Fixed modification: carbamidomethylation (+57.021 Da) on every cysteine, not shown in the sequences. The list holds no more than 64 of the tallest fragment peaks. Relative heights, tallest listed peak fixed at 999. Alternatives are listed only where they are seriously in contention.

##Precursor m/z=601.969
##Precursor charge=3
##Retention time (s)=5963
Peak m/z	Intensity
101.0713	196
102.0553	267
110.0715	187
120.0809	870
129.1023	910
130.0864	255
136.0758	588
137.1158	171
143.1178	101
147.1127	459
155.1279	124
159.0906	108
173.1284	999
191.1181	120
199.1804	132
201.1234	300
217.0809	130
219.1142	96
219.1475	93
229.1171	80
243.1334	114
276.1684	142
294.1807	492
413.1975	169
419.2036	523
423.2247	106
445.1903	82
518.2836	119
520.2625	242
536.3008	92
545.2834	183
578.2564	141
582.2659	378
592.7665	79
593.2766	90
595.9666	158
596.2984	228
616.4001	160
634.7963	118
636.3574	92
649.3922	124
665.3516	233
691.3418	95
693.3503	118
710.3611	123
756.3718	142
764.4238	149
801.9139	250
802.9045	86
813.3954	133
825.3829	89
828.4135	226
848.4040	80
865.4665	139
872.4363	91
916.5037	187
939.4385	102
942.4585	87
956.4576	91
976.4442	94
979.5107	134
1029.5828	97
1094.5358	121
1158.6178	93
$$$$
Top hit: RFN[+0.9840]YKDNTDLIEFK
How sure: confident, 99%
Not ruled out: n/a
Modifications: deamidation on N3
Chemical formula: C82H122N20O26
Calculated monoisotopic mass: 1802.8839 Da
Bond coverage: 11 of 13
Protein: Arylamine N-acetyltransferase 1 (NAT1, P18440)
Neutral mass: 1802.885 Da
Residues whose order the peaks leave open: R1-N3
Annotation: 102.06 = Imm-E; 120.08 = Imm-F; 129.10 = y1-H2O; 130.09 = y1-NH3; 136.08 = Imm-Y; 147.11 = y1; 201.12 = int(DL-CO); 217.08 = int(TD); 229.12 = int(DL); 243.13 = int(IE); 276.17 = y2-H2O; 294.18 = y2; 413.20 = b6²⁺; 419.20 = b3; 423.22 = y3; 578.26 = b9²⁺; 582.27 = b4; 595.97 = precursor-H2O³⁺; 596.30 = precursor-NH3³⁺; 634.80 = b10²⁺; 649.39 = y5; 691.34 = b11²⁺; 693.35 = y11²⁺; 710.36 = b5; 764.42 = y6; 825.38 = b6; 865.47 = y7; 939.44 = b7; 979.51 = y8; 1094.54 = y9

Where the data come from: The sample derives from Homo sapiens. Protease for the digest: trypsin. The data were collected using HCD fragmentation.